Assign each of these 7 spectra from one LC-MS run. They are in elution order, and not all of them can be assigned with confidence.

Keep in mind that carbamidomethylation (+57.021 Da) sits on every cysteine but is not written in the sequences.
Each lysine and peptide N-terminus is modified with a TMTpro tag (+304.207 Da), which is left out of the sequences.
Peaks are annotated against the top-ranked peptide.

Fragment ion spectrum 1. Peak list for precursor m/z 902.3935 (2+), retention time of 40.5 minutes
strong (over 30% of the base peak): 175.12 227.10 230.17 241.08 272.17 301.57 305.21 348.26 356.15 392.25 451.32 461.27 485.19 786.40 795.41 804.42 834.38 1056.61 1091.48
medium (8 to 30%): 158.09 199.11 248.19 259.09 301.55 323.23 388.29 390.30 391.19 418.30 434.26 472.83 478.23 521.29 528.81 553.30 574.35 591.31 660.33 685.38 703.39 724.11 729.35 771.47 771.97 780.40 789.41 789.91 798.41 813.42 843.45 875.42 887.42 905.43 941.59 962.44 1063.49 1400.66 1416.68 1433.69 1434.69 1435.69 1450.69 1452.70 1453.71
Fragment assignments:
158.09 y1-17
175.12 y1
305.21 cleaved tag
391.19 y3
392.25 b1
461.27 b2-98
478.23 y4
574.35 b3-98
591.31 y5
660.33 y6-98
703.39 b4-98
905.43 y9-98
Match: SS(+79.97)LETGSS(+79.97)LSTDR
Confidence: leaning
Close rivals: SS(+79.97)LET(+79.97)GSSLSTDR - doubtful; SS(+79.97)LETGS(+79.97)SLSTDR - doubtful
Too few site-determining ions to place the modification firmly.

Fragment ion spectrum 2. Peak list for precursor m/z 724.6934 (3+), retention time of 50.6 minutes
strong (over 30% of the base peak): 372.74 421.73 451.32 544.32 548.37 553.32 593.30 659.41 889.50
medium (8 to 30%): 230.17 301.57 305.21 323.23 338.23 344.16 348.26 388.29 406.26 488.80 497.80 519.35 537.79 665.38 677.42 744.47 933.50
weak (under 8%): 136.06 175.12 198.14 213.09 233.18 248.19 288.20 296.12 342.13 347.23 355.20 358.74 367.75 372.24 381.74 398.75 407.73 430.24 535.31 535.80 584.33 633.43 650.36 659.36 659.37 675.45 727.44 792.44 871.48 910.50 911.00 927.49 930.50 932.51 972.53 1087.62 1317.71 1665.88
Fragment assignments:
213.09 internal-PD
305.21 cleaved tag
338.23 b3^2
342.13 internal-PDE
372.74 b4-98^2
406.26 b1
421.73 b4^2
451.32 y1
519.35 b2
548.37 y2
593.30 b7-98^2
659.41 y3-18
675.45 b3
677.42 y3
744.47 b4-98
792.44 y4
871.48 y5-18
889.50 y5
972.53 y6-98
Match: TIRS(+79.97)PYT(+79.97)PDEPK
Confidence: fairly confident
Close rivals: none in contention

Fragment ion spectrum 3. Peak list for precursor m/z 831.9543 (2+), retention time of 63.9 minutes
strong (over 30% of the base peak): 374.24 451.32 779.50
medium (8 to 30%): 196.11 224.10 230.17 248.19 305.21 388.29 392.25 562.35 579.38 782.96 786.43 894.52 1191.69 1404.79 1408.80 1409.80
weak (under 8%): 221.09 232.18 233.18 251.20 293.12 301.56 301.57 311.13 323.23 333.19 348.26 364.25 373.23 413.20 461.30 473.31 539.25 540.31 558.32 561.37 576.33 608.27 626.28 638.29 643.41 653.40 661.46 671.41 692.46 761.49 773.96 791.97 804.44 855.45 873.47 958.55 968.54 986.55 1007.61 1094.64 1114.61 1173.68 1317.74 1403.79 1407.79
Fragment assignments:
305.21 cleaved tag
413.20 internal-PSID
451.32 y1
558.32 b3-98
561.37 y2-18
562.35 y2-17
579.38 y2
638.29 b3-18
671.41 b4-98
692.46 y3
761.49 y4-18
779.50 y4
782.96 p-98^2
786.43 b5-98
873.47 b6-98
894.52 y5
986.55 b7-98
1007.61 y6
1094.64 y7
1114.61 b8-98
1173.68 y8-18
1191.69 y8
Match: S(+79.97)PSIDSIQK
Confidence: confident
Close rivals: none in contention

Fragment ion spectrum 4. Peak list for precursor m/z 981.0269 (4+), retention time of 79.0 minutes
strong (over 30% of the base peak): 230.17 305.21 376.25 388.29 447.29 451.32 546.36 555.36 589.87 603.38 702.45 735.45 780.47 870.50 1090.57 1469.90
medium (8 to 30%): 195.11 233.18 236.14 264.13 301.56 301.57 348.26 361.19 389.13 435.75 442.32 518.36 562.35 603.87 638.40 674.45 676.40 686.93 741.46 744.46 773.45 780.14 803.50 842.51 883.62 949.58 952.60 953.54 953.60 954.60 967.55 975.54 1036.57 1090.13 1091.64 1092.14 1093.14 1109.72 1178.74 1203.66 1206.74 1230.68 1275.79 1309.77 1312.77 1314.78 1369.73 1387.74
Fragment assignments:
195.11 internal-PP
305.21 cleaved tag
348.26 a1
376.25 b1
442.32 y2^2
447.29 b2
451.32 y1
518.36 a3
546.36 b3
555.36 y4^2
562.35 internal-KE
589.87 y5-98^2
603.38 b4
638.40 y6-98^2
674.45 a5
676.40 internal-NKE
686.93 y7-98^2
702.45 b5
735.45 y8-98^2
741.46 internal-PPNK
773.45 internal-PNKE
803.50 b6
842.51 b7-18
870.50 internal-PPNKE
883.62 y2
967.55 internal-PPNKEP
1109.72 y4
1178.74 y5-98
1275.79 y6-98
1469.90 y8-98
Match: AAVGVTGNDITT(+79.97)PPNKEPPPS(+79.97)PEKK
Confidence: leaning
Close rivals: AAVGVTGNDIT(+79.97)TPPNKEPPPS(+79.97)PEKK - doubtful
Too few site-determining ions to place the modification firmly.

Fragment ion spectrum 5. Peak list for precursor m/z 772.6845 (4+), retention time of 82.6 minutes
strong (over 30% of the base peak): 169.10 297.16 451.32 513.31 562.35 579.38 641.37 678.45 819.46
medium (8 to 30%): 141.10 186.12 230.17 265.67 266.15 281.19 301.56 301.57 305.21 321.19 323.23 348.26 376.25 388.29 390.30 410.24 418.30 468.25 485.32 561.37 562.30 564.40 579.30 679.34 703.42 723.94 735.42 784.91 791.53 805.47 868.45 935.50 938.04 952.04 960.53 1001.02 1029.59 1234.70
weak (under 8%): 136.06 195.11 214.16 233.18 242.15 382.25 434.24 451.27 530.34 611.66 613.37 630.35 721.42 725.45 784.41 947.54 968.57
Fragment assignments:
141.10 internal-PA-28
169.10 internal-PA
195.11 internal-PP
214.16 internal-QL-28
242.15 internal-QL
266.15 internal-PAP
297.16 internal-PAQ
305.21 cleaved tag
321.19 b3^2
348.26 a1
376.25 b1
410.24 internal-PAQL
434.24 internal-PAPPA
451.32 y1
468.25 b6-98^2
485.32 a2
513.31 b2
561.37 y2-18
562.30 internal-PPAPAQ
562.35 y2-17
579.30 b13^3
579.38 y2
611.66 b14^3
613.37 a3
630.35 b9-98^2
641.37 b3
678.45 y3
679.34 b9^2
735.42 b11-98^2
784.41 b11^2
784.91 b11^2+i
791.53 y4
819.46 b13-98^2
868.45 b13^2
935.50 b6-98
952.04 b16-98^2
1001.02 b16^2
Match: AHQPQS(+79.97)PARPIPAPPAPAQLVQK
Confidence: confident
Close rivals: none in contention

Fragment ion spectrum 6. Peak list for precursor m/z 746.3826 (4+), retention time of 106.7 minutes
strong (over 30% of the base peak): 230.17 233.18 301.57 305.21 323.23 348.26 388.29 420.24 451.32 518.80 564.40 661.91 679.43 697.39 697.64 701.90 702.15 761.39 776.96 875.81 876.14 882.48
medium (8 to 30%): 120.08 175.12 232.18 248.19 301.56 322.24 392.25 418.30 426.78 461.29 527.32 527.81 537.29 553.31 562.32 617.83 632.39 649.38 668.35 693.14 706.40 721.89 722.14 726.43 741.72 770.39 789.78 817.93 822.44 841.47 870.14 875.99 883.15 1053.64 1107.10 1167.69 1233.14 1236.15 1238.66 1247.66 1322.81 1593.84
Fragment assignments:
120.08 imm(F)
305.21 cleaved tag
392.25 a1
420.24 b1
426.78 b2^2
451.32 y1
461.29 b3-98^2
518.80 b4-98^2
527.32 y6^2
564.40 y2
661.91 y9^2
679.43 y3
721.89 p-98^4
722.14 p-98^4+i
726.43 y10^2
776.96 y11^2
841.47 y12^2
875.99 y13-98^2
1053.64 y6
1233.14 y16-98^2
1322.81 y9
Match: DKS(+79.97)DS(+79.97)ETEGLVFARDLK
Confidence: fairly confident
Close rivals: DKS(+79.97)DSET(+79.97)EGLVFARDLK - doubtful
Too few site-determining ions to place the modification firmly.

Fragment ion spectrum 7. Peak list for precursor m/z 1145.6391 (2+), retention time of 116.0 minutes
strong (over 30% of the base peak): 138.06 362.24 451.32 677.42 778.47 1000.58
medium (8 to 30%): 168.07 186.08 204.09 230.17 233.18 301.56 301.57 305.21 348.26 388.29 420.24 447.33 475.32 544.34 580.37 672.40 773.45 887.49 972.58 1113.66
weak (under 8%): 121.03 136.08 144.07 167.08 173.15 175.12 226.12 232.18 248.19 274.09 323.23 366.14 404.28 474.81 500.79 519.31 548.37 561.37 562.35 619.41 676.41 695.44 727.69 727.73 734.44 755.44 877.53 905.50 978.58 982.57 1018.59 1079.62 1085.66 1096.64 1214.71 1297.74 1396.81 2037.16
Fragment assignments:
305.21 cleaved tag
362.24 b1
447.33 a2
451.32 y1
475.32 b2
544.34 b3-98
562.35 y2-18
580.37 y2
672.40 b4-98
677.42 y3
773.45 b5-98
778.47 y4
877.53 y5
887.49 b6-98
978.58 y6
1000.58 b7-98
1079.62 y7
1096.64 p-98^2
1113.66 b8-98
1214.71 b9-98
Match: GIS(+79.97)QTNLITTVTPEK
Confidence: leaning
Close rivals: GISQT(+79.97)NLITTVTPEK - doubtful
Too few site-determining ions to place the modification firmly.

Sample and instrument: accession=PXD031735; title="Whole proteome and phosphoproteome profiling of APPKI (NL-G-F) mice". Derived from Mus musculus. Recorded for this sample: material: brain. Proteolysis was carried out with trypsin. The mass spectrometer used was Q Exactive HF, with HCD as the fragmentation method.